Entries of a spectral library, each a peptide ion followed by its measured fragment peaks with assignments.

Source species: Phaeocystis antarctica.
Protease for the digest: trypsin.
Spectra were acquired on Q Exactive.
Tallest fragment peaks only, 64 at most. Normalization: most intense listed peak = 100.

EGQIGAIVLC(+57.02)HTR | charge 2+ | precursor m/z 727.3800
101.071 | 26% <immonium Q>
102.055 | 6% <a1>
110.071 | 10% <immonium H>
113.071 | 5%
115.086 | 6%
120.081 | 15%
129.066 | 8%
129.102 | 16%
130.086 | 7%
131.081 | 24%
136.075 | 21%
141.065 | 8%
147.113 | 13%
158.092 | 3% <y1-NH3>
159.076 | 28% <a2>
159.091 | 6%
169.060 | 5% <b2-H2O>
169.096 | 5%
169.133 | 5%
175.118 | 27% <y1>
185.091 | 3%
185.164 | 5%
186.087 | 10%
197.128 | 7%
199.071 | 4%
199.106 | 3%
200.103 | 3%
212.103 | 6%
213.086 | 5%
216.097 | 11%
217.081 | 3%
226.118 | 5%
228.133 | 5%
230.077 | 11%
242.149 | 7% <int(IGA)>
245.075 | 12%
256.092 | 14%
260.195 | 5%
269.124 | 5%
297.119 | 20% <b3-H2O>
299.134 | 4%
311.171 | 3%
315.129 | 23% <b3>
336.117 | 15%
343.160 | 5%
392.143 | 3%
434.217 | 30%
467.159 | 4%
532.207 | 4%
543.203 | 6%
573.253 | 8% <y4>
629.272 | 9%
646.296 | 100%
686.337 | 12% <y5>
745.366 | 25%
785.405 | 16% <y6>
892.429 | 23%
898.492 | 17% <y7>
911.482 | 3%
969.528 | 9% <y8>
1021.465 | 11%
1026.551 | 40% <y9>
1136.500 | 15%
1139.636 | 12% <y10>
Assignment confidence: confident, 99%

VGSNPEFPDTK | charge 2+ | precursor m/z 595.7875
84.045 | 21% <immonium E-H2O>
84.081 | 23% <immonium K-NH3>
86.097 | 100%
87.055 | 19% <immonium N>
101.071 | 21%
102.055 | 7% <immonium E>
110.071 | 17%
120.081 | 14% <immonium F>
129.066 | 9%
129.102 | 53% <a2>
130.086 | 18% <y1-NH3>
133.043 | 8%
136.075 | 71%
141.102 | 7%
143.117 | 22%
145.060 | 5% <int(GS)>
145.097 | 5%
147.113 | 31% <y1>
157.060 | 6%
157.097 | 44% <b2>
159.077 | 8%
159.091 | 16%
169.096 | 17%
171.112 | 15%
173.128 | 8%
175.119 | 30%
185.091 | 6% <int(PD-CO)>
199.107 | 5% <int(PE-CO)>
199.180 | 6%
202.082 | 16% <int(SN)>
212.102 | 16% <int(NP)>
213.086 | 7% <int(PD)>
223.107 | 8%
226.118 | 18% <b3-H2O>
227.102 | 20% <int(PE)>
242.149 | 5%
244.128 | 9% <b3>
248.160 | 57% <y2>
259.103 | 5% <int(GSN)>
260.104 | 6%
260.197 | 6%
283.141 | 5%
304.161 | 5% <y5^2>
315.168 | 6%
333.193 | 6%
340.161 | 7% <b4-H2O>
341.146 | 6% <b4-NH3>
374.169 | 8% <int(PEF)>
417.205 | 24% <y7^2>
442.230 | 6% <y4-H2O>
457.203 | 5%
460.238 | 55% <y4>
461.247 | 5%
586.250 | 15% <int(PEFPD)>
603.324 | 5%
607.305 | 27% <y5>
705.354 | 5%
706.349 | 15%
731.370 | 13%
736.346 | 5% <y6>
833.404 | 61% <y7>
846.402 | 5%
847.411 | 6%
905.436 | 5%
Assignment confidence: confident, 99%

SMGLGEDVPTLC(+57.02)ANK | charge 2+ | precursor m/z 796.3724
110.071 | 7%
120.080 | 6%
129.102 | 31% <y1-H2O>
130.086 | 7% <y1-NH3>
136.075 | 15%
143.081 | 16%
143.118 | 8% <int(GL-CO)>
147.113 | 14% <y1>
169.096 | 7%
169.132 | 9% <int(VP-CO)>
171.112 | 11% <int(GL)>
171.149 | 36%
185.164 | 8%
191.084 | 34% <a2>
197.128 | 12% <int(VP)>
199.143 | 16%
201.123 | 9%
213.161 | 7%
215.102 | 10% <int(DV)>
215.136 | 8% <int(TL)>
219.079 | 32% <b2>
228.133 | 10% <int(GLG)>
254.151 | 10%
261.154 | 8% <y2>
276.102 | 53% <b3>
300.155 | 15% <int(LGE)>
361.190 | 13%
362.202 | 29%
477.228 | 10%
492.222 | 16% <y4>
663.307 | 31%
737.367 | 11%
745.880 | 40%
803.407 | 100% <y7>
1176.556 | 12%
1203.572 | 45% <y11>
1391.623 | 13%
1392.680 | 15%
1393.703 | 14%
Assignment confidence: confident, 99%

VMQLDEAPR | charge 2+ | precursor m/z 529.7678
84.045 | 15% <immonium E-H2O>
84.081 | 12%
86.097 | 41% <immonium L/I>
88.040 | 21% <immonium D>
92.014 | 9%
101.071 | 16% <immonium Q>
102.055 | 10% <immonium E>
104.053 | 14% <immonium M>
110.072 | 5%
129.102 | 13%
130.065 | 31%
130.086 | 3%
132.081 | 4%
136.076 | 5%
142.061 | 19%
143.118 | 5%
147.113 | 9%
155.118 | 30%
159.092 | 42%
169.076 | 13%
171.112 | 9%
173.091 | 3%
175.119 | 14% <y1>
186.124 | 9%
187.086 | 5%
197.128 | 3%
199.107 | 9%
201.123 | 5%
203.121 | 18% <a2>
204.134 | 29%
227.102 | 13%
231.116 | 4% <b2>
237.123 | 9%
239.079 | 3%
255.144 | 9% <y2-NH3>
256.108 | 19%
258.161 | 3%
267.077 | 4%
272.172 | 3% <y2>
273.134 | 100%
283.119 | 13%
284.097 | 17%
284.128 | 4%
301.128 | 29%
315.166 | 3%
329.181 | 3%
333.179 | 4%
343.207 | 5% <y3>
394.212 | 3%
400.196 | 14%
403.229 | 4%
405.706 | 5% <y7-H2O^2>
412.219 | 5%
429.209 | 3%
430.229 | 84%
465.091 | 3%
472.250 | 9% <b4>
501.270 | 4%
558.290 | 22%
587.279 | 9% <b5>
659.338 | 46%
700.358 | 15% <y6>
758.401 | 29%
828.414 | 11% <y7>
Assignment confidence: confident, 99%

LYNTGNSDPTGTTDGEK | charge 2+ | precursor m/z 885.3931
129.103 | 4% <y1-H2O>
136.075 | 32% <immonium Y>
147.112 | 6% <y1>
152.057 | 5%
157.097 | 5%
185.093 | 7%
216.098 | 20% <int(NT)>
249.160 | 44% <a2>
277.155 | 30% <b2>
333.176 | 10% <y3>
339.203 | 8%
387.158 | 6%
549.249 | 13% <y5>
567.279 | 8%
573.252 | 10% <int(PTGTTD)>
707.321 | 10% <y7>
887.411 | 11% <y9-H2O>
905.418 | 100% <y9>
1020.446 | 21% <y10>
1107.486 | 18% <y11>
1132.554 | 10%
1278.547 | 29% <y13>
1379.594 | 9% <y14>
Assignment confidence: confident, 99%